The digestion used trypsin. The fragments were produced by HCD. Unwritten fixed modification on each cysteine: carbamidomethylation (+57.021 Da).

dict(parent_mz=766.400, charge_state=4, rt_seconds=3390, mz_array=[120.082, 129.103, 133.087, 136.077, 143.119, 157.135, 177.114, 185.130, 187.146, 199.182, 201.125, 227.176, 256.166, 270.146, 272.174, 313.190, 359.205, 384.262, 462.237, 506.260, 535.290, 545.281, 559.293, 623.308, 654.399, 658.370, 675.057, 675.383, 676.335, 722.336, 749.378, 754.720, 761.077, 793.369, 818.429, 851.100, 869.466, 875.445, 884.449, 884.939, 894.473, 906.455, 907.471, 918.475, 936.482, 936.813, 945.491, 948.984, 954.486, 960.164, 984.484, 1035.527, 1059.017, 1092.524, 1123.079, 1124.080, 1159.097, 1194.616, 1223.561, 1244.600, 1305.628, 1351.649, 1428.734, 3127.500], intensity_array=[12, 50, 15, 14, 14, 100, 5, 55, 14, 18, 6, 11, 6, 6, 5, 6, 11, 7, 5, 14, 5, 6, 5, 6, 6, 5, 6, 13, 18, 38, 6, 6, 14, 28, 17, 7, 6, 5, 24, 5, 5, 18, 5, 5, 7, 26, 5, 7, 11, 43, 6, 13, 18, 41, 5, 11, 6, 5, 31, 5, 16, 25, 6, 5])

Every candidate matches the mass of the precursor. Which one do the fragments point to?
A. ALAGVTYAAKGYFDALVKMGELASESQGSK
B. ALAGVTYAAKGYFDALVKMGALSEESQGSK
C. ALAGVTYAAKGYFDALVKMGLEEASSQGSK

A. Matched fragment ions of the b and y series: 20 for A, 17 for B and 18 for C.

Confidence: almost certain, 99%
Peak assignments: y5 at 506.260, y7 at 722.336, y8 at 793.369, y9 at 906.455, y11 at 1092.524, y12 at 1223.561, y13 at 1351.649, y13²⁺ at 676.335, y17²⁺ at 875.445, y18²⁺ at 948.984, y20²⁺ at 1059.017, y21²⁺ at 1123.079, y25³⁺ at 884.449, y27³⁺ at 936.482, y28³⁺ at 960.164, b2 at 185.130, b3 at 256.166, b4 at 313.190, b9 at 818.429, b14 at 1428.734, y1-H2O at 129.103, b7-H2O at 658.370, a2 at 157.135, int(VT) at 201.125, immonium F at 120.082, immonium Y at 136.077